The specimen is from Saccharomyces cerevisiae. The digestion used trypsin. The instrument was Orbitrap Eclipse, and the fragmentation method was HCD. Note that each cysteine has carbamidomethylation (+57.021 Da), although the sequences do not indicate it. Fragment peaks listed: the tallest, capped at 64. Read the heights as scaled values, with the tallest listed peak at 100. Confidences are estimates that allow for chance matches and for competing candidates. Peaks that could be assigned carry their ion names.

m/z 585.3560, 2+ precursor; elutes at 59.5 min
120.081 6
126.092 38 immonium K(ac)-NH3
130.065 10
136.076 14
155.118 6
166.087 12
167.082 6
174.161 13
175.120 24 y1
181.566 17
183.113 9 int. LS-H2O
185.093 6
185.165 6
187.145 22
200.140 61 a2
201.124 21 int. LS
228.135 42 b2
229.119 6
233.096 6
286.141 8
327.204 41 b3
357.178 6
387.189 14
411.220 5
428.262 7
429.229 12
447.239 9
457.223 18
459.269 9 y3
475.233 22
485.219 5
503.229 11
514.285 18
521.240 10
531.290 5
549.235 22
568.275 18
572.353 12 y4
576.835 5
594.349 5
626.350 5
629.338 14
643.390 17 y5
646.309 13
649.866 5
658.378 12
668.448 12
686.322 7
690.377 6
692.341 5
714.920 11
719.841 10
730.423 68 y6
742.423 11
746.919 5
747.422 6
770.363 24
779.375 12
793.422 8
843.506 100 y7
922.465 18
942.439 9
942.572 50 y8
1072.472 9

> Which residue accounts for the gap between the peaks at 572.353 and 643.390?
Gap 71.037: alanine (A), residue mass 71.037.

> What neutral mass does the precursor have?
Taking the proton mass 1.00728 off the m/z and then multiplying by 2 gives 1168.697 Da.

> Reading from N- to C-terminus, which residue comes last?
R (arginine).

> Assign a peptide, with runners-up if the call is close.
NLVLSALK[Acetyl]NR (0.99)

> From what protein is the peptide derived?
RING finger protein PSH1 (PSH1, Q12161), residues 296 to 305.